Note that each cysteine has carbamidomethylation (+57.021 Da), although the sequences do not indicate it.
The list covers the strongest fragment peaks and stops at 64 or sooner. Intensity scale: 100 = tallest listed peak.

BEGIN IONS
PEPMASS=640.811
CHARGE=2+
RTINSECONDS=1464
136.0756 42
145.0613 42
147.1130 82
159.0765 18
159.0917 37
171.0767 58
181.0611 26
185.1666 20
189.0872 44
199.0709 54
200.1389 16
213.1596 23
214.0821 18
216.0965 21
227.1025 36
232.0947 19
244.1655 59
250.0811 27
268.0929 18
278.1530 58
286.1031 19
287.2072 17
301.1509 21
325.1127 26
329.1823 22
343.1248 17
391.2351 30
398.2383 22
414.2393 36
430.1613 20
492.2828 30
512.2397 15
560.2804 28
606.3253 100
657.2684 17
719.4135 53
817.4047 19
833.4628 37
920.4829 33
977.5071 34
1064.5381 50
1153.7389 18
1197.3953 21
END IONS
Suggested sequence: ESSGSNINTLMK
Match confidence: 0.99
Monoisotopic mass: 1279.6078 Da
Matched intensity: 56%
Cleavages seen: 10 of 11
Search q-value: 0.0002
Ions assigned: 145.06 SG internal; 147.11 y(1)+; 189.09 a(2)+; 199.07 b(2)-H2O+; 214.08 SSG-H2O internal; 216.10 NT internal; 232.09 SSG internal; 278.15 y(2)+; 286.10 b(3)-H2O+; 329.18 INT internal; 343.12 b(4)-H2O+; 391.24 y(3)+; 430.16 b(5)-H2O+; 492.28 y(4)+; 606.33 y(5)+; 719.41 y(6)+; 833.46 y(7)+; 920.48 y(8)+; 977.51 y(9)+; 1064.54 y(10)+

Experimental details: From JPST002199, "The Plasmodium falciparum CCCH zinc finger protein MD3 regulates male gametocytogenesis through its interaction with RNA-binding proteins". Sample details: organism: Plasmodium falciparum. Cleavage enzyme: trypsin. The data were collected using HCD fragmentation.